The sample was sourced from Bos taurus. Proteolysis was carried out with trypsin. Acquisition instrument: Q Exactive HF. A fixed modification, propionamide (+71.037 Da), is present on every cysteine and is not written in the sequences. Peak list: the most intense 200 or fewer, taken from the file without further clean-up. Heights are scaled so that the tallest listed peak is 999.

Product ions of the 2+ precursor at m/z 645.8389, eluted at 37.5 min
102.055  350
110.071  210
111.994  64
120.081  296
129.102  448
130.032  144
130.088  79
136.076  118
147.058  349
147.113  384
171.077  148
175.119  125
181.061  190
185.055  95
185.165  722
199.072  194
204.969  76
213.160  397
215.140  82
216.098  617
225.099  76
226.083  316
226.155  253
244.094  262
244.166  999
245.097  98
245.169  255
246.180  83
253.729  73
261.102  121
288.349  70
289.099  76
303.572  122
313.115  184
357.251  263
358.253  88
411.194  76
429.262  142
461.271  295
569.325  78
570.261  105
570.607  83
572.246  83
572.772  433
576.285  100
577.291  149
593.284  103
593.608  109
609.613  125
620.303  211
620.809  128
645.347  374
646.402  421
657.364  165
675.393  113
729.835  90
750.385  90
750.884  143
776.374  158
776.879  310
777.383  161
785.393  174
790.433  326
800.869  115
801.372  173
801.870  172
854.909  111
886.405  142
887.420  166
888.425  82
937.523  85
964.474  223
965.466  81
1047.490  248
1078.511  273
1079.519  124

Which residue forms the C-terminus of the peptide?
K (lysine).

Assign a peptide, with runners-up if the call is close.
VLNCDTISQVK, 0.99

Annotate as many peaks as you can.
y1+ +K = 147.113, y2+ +V = 246.180, y4+ +SQ = 461.271, y6+ +TI = 675.393, y7+ +D = 790.433, y8+ +C = 964.474, y9+ +N = 1078.511, b2+ +VL = 213.160, y1-H2O+ = 129.102, y1-NH3+ = 130.088, a2+ = 185.165, y9+ isotope = 1079.519